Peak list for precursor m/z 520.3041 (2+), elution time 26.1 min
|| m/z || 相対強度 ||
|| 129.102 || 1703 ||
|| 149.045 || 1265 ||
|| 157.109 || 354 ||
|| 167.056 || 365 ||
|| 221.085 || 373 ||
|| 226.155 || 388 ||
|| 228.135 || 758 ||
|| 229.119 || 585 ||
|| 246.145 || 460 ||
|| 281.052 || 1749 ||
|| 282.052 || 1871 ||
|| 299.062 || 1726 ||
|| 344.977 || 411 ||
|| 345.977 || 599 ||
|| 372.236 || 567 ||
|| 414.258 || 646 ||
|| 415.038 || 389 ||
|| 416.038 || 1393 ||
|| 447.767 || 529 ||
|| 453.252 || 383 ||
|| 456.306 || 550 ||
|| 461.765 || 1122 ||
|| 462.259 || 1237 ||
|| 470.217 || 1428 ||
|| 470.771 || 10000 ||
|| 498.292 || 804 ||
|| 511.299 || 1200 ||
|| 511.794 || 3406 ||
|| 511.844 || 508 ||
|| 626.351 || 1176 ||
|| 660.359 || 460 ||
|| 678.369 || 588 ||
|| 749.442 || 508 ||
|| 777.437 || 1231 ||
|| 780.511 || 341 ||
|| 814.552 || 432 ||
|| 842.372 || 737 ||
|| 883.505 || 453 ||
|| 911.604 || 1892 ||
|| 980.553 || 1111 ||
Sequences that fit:
- RTRPPSVQV (0.99)
Calculated mass: 1038.5934 Da; Precursor error: +0.2 ppm; Intensity explained: 26%; Bond coverage: 4 of 8; Protein: HLA class II histocompatibility antigen, DM beta chain (HLA-DMB, P28068); Residues: 111-119; Order taken from the database: T2-R3, P4-V7
Interpreted peaks: 511.79 [prec-NH3 2+], 777.44 [b7-NH3], 511.30 [prec-H2O 2+], 626.35 [y6], 461.77 [b8 2+], 228.14 [y2-H2O], 414.26 [b3], 678.37 [b6-NH3], 229.12 [y2-NH3], 246.15 [y2], 883.51 [y8], 453.25 [b8-NH3 2+]

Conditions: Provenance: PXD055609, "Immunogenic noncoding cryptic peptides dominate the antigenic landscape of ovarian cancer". Species: Homo sapiens. The peptides were not produced by a protease digestion step. The instrument was Orbitrap Eclipse, and the fragmentation method was HCD.